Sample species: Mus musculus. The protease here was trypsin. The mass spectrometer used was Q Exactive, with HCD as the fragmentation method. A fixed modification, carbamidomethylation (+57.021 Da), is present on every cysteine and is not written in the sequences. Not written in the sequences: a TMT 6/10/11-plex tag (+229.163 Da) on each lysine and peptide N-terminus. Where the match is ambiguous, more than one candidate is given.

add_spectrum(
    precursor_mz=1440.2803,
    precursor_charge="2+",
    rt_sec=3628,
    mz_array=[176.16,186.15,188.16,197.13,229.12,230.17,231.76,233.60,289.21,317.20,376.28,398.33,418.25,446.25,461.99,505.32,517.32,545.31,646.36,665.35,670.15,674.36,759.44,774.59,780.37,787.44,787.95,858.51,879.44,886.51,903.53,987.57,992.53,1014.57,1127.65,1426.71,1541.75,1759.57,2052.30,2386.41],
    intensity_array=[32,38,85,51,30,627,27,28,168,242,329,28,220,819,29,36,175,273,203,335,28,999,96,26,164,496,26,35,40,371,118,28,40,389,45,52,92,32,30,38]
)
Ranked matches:
1) SEVELVQIVIDGVNYLVDCEK | 0.99
Mods: only the fixed ones; Formula: C122[13C]8H213N27[15N]2O41S; Calculated monoisotopic mass: 2878.5404 Da; Error: +2.0 ppm; Intensity explained: 89%; Bonds covered: 14 of 20; Organism: Mus musculus; Stretches of unproven order: V9-Y15
Marked peaks:
m/z 229.12: internal EV
m/z 230.17: cleaved tag
m/z 289.21: a1
m/z 317.20: b1
m/z 376.28: y1
m/z 418.25: a2
m/z 446.25: b2
m/z 505.32: y2
m/z 517.32: a3
m/z 545.31: b3
m/z 646.36: a4
m/z 665.35: y3
m/z 674.36: b4
m/z 759.44: a5
m/z 780.37: y4
m/z 787.44: b5
m/z 858.51: a6
m/z 879.44: y5
m/z 886.51: b6
m/z 992.53: y6
m/z 1014.57: b7
m/z 1127.65: b8